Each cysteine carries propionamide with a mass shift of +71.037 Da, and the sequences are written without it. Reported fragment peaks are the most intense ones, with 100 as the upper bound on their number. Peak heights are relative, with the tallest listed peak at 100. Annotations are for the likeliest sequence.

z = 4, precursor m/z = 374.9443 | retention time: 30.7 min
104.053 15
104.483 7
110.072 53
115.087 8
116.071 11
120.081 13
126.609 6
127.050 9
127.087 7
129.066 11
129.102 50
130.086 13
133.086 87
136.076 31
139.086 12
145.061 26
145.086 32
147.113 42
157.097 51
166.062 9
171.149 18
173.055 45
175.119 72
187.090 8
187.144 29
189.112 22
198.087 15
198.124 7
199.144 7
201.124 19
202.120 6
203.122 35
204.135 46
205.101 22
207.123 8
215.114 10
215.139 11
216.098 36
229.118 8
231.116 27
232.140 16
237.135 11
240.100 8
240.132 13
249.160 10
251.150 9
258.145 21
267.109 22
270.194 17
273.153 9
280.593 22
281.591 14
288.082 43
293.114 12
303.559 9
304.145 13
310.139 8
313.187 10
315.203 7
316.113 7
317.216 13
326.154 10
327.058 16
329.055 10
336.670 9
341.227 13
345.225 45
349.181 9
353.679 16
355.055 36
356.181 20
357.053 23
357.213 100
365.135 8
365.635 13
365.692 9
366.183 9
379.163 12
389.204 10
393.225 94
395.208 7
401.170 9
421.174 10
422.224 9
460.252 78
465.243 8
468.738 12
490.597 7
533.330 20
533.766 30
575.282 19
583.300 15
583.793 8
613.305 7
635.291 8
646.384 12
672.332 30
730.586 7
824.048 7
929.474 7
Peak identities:
104.053: imm M
110.072: imm H
175.119: y1
205.101: a2
215.114: y2-NH3
232.140: y2
336.670: y6^2+
345.225: y3
356.181: y9^3+
389.204: y10^3+
401.170: int(DDLG)
422.224: y11^3+
460.252: y4
465.243: y8^2+
533.766: y9^2+
575.282: y5
583.300: y10^2+
672.332: y6
929.474: y8
Matches:
1. TMVVHEKPDDLGR | very high, 99%
Share of listed intensity explained: 24% | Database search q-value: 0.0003 | Residues the ladder does not order: T1-M2, E6-K7

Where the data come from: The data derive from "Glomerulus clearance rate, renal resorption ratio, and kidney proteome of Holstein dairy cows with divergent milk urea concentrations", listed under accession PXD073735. Source organism: Bos taurus. The sample: strain: German Holstein; material: kidney cortex and medulla; medium: total mixed ration, 15% crude protein. Digested with trypsin. These spectra were measured on Q Exactive HF.